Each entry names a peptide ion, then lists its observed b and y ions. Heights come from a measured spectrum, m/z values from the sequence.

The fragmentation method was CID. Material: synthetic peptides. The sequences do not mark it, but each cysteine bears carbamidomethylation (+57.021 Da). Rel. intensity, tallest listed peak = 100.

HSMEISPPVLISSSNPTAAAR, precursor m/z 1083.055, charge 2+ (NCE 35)
peak 485.181 6 [b4+]
peak 586.331 5 [y6+]
peak 598.265 10 [b5+]
peak 685.297 18 [b6+]
peak 700.374 2 [y7+]
peak 740.910 7 [y15++]
peak 784.426 1 [y16++]
peak 787.406 3 [y8+]
peak 874.438 5 [y9+]
peak 960.480 1 [b19++]
peak 961.470 19 [y10+]
peak 971.009 2 [y19++]
peak 978.471 8 [b9+]
peak 1074.554 9 [y11+]
peak 1091.555 2 [b10+]
peak 1187.638 14 [y12+]
peak 1204.639 12 [b11+]
peak 1286.706 1 [y13+]
peak 1291.672 4 [b12+]
peak 1383.759 9 [y14+]
peak 1465.736 1 [b14+]
peak 1480.812 100 [y15+]
peak 1567.844 46 [y16+]
peak 1579.778 5 [b15+]
peak 1680.928 9 [y17+]
peak 1809.970 5 [y18+]
peak 1848.916 2 [b18+]
peak 1919.953 2 [b19+]
peak 1941.011 7 [y19+]
peak 1990.990 2 [b20+]

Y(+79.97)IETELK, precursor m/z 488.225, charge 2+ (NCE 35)
peak 147.113 3 [y1+]
peak 260.197 13 [y2+]
peak 310.169 2 [y5++]
peak 357.121 49 [b2+]
peak 389.239 5 [y3+]
peak 587.211 4 [b4+]
peak 619.330 100 [y5+]
peak 716.254 6 [b5+]
peak 732.414 2 [y6+]
peak 829.338 15 [b6+]

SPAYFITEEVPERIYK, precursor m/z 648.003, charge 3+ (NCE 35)
peak 185.092 1 [b2+]
peak 256.129 7 [b3+]
peak 403.232 10 [y6++]
peak 419.193 6 [b4+]
peak 452.766 10 [y7++]
peak 517.287 5 [y8++]
peak 566.261 6 [b5+]
peak 579.361 2 [y4+]
peak 581.809 4 [y9++]
peak 632.333 11 [y10++]
peak 679.345 3 [b6+]
peak 688.875 30 [y11++]
peak 760.375 2 [b13++]
peak 762.409 100 [y12++]
peak 780.393 2 [b7+]
peak 805.457 19 [y6+]
peak 816.917 2 [b14++]
peak 843.940 80 [y13++]
peak 879.459 92 [y14++]
peak 898.449 1 [b15++]
peak 904.525 2 [y7+]
peak 909.435 2 [b8+]
peak 927.985 4 [y15++]
peak 1033.568 2 [y8+]
peak 1038.478 6 [b9+]
peak 1137.546 1 [b10+]

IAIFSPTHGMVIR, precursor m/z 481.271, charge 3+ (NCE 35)
peak 185.128 15 [b2+]
peak 298.213 6 [b3+]
peak 407.224 1 [y7++]
peak 445.281 3 [b4+]
peak 455.750 7 [y8++]
peak 462.751 10 [b9++]
peak 499.266 23 [y9++]
peak 572.800 58 [y10++]
peak 629.366 100 [b6+]
peak 664.861 40 [y12++]

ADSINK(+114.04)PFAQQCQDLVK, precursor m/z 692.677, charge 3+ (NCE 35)
peak 246.181 2 [y2+]
peak 274.103 3 [b3+]
peak 359.265 5 [y3+]
peak 381.694 2 [y6++]
peak 387.187 5 [b4+]
peak 445.724 4 [y7++]
peak 474.292 4 [y4+]
peak 501.230 11 [b5+]
peak 509.753 8 [y8++]
peak 529.767 3 [b9++]
peak 545.271 7 [y9++]
peak 593.796 4 [b10++]
peak 602.351 6 [y5+]
peak 618.806 2 [y10++]
peak 657.826 8 [b11++]
peak 667.332 100 [y11++]
peak 737.841 3 [b12++]
peak 743.368 26 [b6+]
peak 762.381 15 [y6+]
peak 788.401 30 [y12++]
peak 801.870 2 [b13++]
peak 845.422 70 [y13++]
peak 859.384 2 [b14++]
peak 890.440 13 [y7+]
peak 901.965 21 [y14++]
peak 915.926 2 [b15++]
peak 945.481 12 [y15++]
peak 965.460 13 [b16++]
peak 987.489 2 [b8+]
peak 1018.499 3 [y8+]
peak 1058.526 4 [b9+]
peak 1089.536 2 [y9+]
peak 1186.585 1 [b10+]
peak 1333.657 2 [y11+]

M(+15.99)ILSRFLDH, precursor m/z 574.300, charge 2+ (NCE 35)
peak 261.127 17 [b2+]
peak 271.104 27 [y2+]
peak 374.211 21 [b3+]
peak 384.188 7 [y3+]
peak 387.698 2 [y6++]
peak 439.252 1 [b7++]
peak 444.240 21 [y7++]
peak 461.243 3 [b4+]
peak 496.765 81 [b8++]
peak 500.782 6 [y8++]
peak 531.256 11 [y4+]
peak 617.344 8 [b5+]
peak 687.357 8 [y5+]
peak 764.412 10 [b6+]
peak 774.389 42 [y6+]
peak 877.496 45 [b7+]
peak 887.473 52 [y7+]
peak 992.523 100 [b8+]
peak 1000.557 3 [y8+]

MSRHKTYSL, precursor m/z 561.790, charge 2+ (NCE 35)
peak 219.080 13 [b2+]
peak 320.671 8 [b5++]
peak 375.181 17 [b3+]
peak 382.197 12 [y3+]
peak 452.727 79 [b7++]
peak 483.245 8 [y4+]
peak 496.243 100 [b8++]
peak 512.240 19 [b4+]
peak 611.340 12 [y5+]
peak 640.335 77 [b5+]
peak 741.382 21 [b6+]
peak 748.399 15 [y6+]
peak 904.500 8 [y7+]
peak 991.478 4 [b8+]

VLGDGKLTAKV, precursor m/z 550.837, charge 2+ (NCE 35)
peak 213.160 16 [b2+]
peak 246.181 5 [y2+]
peak 270.181 3 [b3+]
peak 285.666 3 [b6++]
peak 317.218 3 [y3+]
peak 358.737 7 [y7++]
peak 385.208 9 [b4+]
peak 416.250 3 [y8++]
peak 418.266 5 [y4+]
peak 428.250 2 [b9++]
peak 442.230 9 [b5+]
peak 444.761 55 [y9++]
peak 492.298 28 [b10++]
peak 501.303 100 [y10++]
peak 531.350 8 [y5+]
peak 570.325 3 [b6+]
peak 659.445 2 [y6+]
peak 683.409 8 [b7+]
peak 716.466 19 [y7+]
peak 784.456 7 [b8+]
peak 831.493 5 [y8+]
peak 855.493 21 [b9+]
peak 888.515 91 [y9+]
peak 983.588 3 [b10+]
peak 1001.599 3 [y10+]

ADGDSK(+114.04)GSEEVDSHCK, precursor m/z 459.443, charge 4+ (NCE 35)
peak 187.071 8 [b2+]
peak 244.093 1 [b3+]
peak 266.121 9 [y4++]
peak 307.143 2 [y2+]
peak 323.634 1 [y5++]
peak 344.648 3 [b6++]
peak 359.120 4 [b4+]
peak 373.159 4 [b7++]
peak 383.161 3 [y10+++]
peak 416.675 1 [b8++]
peak 437.690 9 [y7++]
peak 444.202 25 [y3+]
peak 446.152 11 [b5+]
peak 481.197 3 [b9++]
peak 492.884 12 [y12+++]
peak 502.211 10 [y8++]
peak 531.234 6 [y4+]
peak 545.718 10 [b10++]
peak 550.234 100 [y14+++]
peak 563.553 1 [b15+++]
peak 574.238 41 [y10++]
peak 588.576 33 [y15+++]
peak 646.261 3 [y5+]
peak 652.766 2 [b12++]
peak 738.823 1 [y12++]
peak 745.330 2 [y6+]